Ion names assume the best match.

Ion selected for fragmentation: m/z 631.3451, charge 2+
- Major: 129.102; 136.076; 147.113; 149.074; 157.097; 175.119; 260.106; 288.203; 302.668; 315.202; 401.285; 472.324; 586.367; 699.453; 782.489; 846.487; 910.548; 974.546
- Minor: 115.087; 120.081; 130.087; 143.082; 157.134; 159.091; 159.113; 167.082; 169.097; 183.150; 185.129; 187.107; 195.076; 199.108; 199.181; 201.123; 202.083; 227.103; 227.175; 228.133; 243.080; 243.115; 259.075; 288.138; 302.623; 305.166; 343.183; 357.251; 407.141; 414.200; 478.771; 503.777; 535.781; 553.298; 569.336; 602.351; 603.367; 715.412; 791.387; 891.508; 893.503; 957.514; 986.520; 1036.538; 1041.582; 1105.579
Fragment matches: 175.119 = y1 | 288.203 = y2 | 401.285 = y3 | 472.324 = y4 | 586.367 = y5 | 699.453 = y6 | 846.487 = y7 | 974.546 = y8 | 1105.579 = y9 | 553.298 = y9^2+ | 157.097 = b2 | 288.138 = b3 | 569.336 = y5-NH3 | 782.489 = y7-CH4SO | 910.548 = y8-CH4SO | 957.514 = y8-NH3 | 1041.582 = y9-CH4SO | 129.102 = a2 | 157.134 = AI-CO internal | 185.129 = AI internal | 199.181 = II-CO internal | 227.175 = II internal | 228.133 = LN internal | 260.106 = MQ internal | 407.141 = MQM[+15.9949] internal
Proposed sequence: GVMQM[+15.9949]LNAIIR
Chance of being right: 99%
Other candidates: none
Molecular formula: C53H96N16O15S2
Calculated mass: 1260.6682 Da
Mass error: +5.9 ppm
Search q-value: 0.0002
Protein: Alanine aminotransferase 2 (BRADI_1g59220v3, A0A2K2DSF5)

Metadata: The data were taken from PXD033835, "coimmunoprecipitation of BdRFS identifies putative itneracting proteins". Organism(s): Brachypodium distachyon. Digestion was done with trypsin. Instrument and fragmentation method: Q Exactive HF, HCD.